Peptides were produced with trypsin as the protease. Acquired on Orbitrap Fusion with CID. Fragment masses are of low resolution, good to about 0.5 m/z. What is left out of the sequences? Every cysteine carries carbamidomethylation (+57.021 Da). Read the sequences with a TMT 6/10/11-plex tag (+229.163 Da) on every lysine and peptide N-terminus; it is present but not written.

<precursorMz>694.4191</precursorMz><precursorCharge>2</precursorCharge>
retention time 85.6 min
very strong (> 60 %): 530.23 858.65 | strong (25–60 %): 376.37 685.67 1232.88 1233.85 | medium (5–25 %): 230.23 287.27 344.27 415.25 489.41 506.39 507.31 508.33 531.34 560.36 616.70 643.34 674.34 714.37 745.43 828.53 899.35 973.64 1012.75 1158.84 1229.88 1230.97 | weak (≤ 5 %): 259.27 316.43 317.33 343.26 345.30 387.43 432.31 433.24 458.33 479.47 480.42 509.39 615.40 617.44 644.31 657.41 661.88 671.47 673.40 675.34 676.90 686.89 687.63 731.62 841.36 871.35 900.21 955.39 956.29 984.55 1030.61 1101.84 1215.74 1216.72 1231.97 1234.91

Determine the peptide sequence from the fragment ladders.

Charge 2+ and m/z 694.4191 put the neutral mass of the precursor at 1386.824 Da.

y ions, from the C-terminus, starting at water plus a proton (19.018):
y1 376.37: +357.35 = K(+229.16)
y2 489.41: +113.04 = L/I
y3 560.36: +70.95 = A
y4 674.34: +113.98 = N
y5 745.43: +71.09 = A
y6 858.65: +113.22 = L/I
y7 973.64: +114.99 = D
MH+ minus the last y ion: 414.19 = a gap that fits A + N, or G + Q, after taking off the terminal +229.16 (order open)

b series, N-terminal end first, starting from the mass of a proton (1.007):
b1 287.27: +286.26 = G with the terminal +229.16
b2 415.25: +127.98 = Q
b3 530.23: +114.98 = D
b4 643.34: +113.11 = L/I
b5 714.37: +71.03 = A
b6 828.53: +114.16 = N
b7 899.35: +70.82 = A
b8 1012.75: +113.40 = L/I
End of the b ladder to MH+ - H2O: 357.07 = K(+229.16)

The spectrum is assigned to GQDLANALK, calculated mass 1386.824 Da. Caveat: nothing in these steps tells L from I.

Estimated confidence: 0.99
Annotated peaks:
259.27 → a1+
287.27 → b1+
376.37 → y1+
387.43 → a2+
415.25 → b2+
489.41 → y2+
530.23 → b3+
531.34 → b3+ isotope
560.36 → y3+
615.40 → a4+
643.34 → b4+
644.31 → b4+ isotope
657.41 → y4-NH3+
674.34 → y4+
675.34 → y4+ isotope
685.67 → precursor-H2O++
714.37 → b5+
745.43 → y5+
828.53 → b6+
858.65 → y6+
899.35 → b7+
900.21 → b7+ isotope
973.64 → y7+
984.55 → a8+
1012.75 → b8+